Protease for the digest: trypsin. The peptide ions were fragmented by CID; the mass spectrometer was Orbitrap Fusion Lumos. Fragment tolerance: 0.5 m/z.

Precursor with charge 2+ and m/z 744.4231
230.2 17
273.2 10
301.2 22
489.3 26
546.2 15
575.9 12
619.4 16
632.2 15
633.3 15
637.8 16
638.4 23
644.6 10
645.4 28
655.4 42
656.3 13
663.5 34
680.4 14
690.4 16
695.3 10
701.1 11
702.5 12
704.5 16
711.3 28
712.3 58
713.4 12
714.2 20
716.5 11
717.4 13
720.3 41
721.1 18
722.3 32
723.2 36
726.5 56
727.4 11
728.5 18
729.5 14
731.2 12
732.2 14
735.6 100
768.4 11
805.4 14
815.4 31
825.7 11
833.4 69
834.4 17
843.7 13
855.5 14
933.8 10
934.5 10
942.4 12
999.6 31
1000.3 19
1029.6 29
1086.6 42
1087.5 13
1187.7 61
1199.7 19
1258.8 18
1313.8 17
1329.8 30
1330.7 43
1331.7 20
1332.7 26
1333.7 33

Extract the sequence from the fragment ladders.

The precursor has m/z 744.4231 and charge 2+, which gives a neutral mass of 1486.832 Da.

y ions: C-terminus first, starting mass water plus a proton (19.018):
y? 655.4: +636.4 = residues not identified by this step
y? 768.4: +113.0 = L/I
y? 855.5: +87.1 = S
y? 942.4: +86.9 = S
y? 999.6: +57.2 = G
y? 1086.6: +87.0 = S
y? 1187.7: +101.1 = T
Subtracting the last y ion from MH+: 300.1 = A with the terminal +229.16

The b ions, taken from the N-terminus, build up from a proton (1.007):
b1 301.2: +300.2 = A with the terminal +229.16
b3 489.3: +188.1 = possibly G + M, or S + T
b4 546.2: +56.9 = G
b5 633.3: +87.1 = S
b6 720.3: +87.0 = S
b7 833.4: +113.1 = L/I
b9 1029.6: +196.2 = possibly P + V
b11 1199.7: +170.1 = possibly A + V, or G + L/I
b12 1313.8: +114.1 = N
From the final b ion to the full peptide (MH+, water subtracted): 156.0 = R

Combined: (+229.16)-ATSGSSL<gap 196.2><gap 170.1>NR. These steps give only the mass of each gap. Mass does not tell L from I, so L stands for either.

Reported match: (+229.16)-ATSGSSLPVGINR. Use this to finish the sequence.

PV accounts for the 196.2 gap (calc. 196.121).
GI accounts for the 170.1 gap (calc. 170.106).
Total: 1486.831 Da calculated, 1486.832 Da from the precursor.

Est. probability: 99%
Peak annotations: 735.6 is parent-H2O++ | 833.4 is b7 | 1187.7 is y12 | 1086.6 is y11 | 655.4 is y6 | 720.3 is b6 | 999.6 is y10 | 815.4 is b7-H2O | 1029.6 is b9 | 489.3 is b3 | 301.2 is b1 | 1199.7 is b11 | 721.1 is b6 isotope | 1313.8 is b12 | 834.4 is b7 isotope | 546.2 is b4 | 633.3 is b5 | 855.5 is y8 | 1087.5 is y11 isotope | 656.3 is y6 isotope | 942.4 is y9 | 768.4 is y7 | 273.2 is a1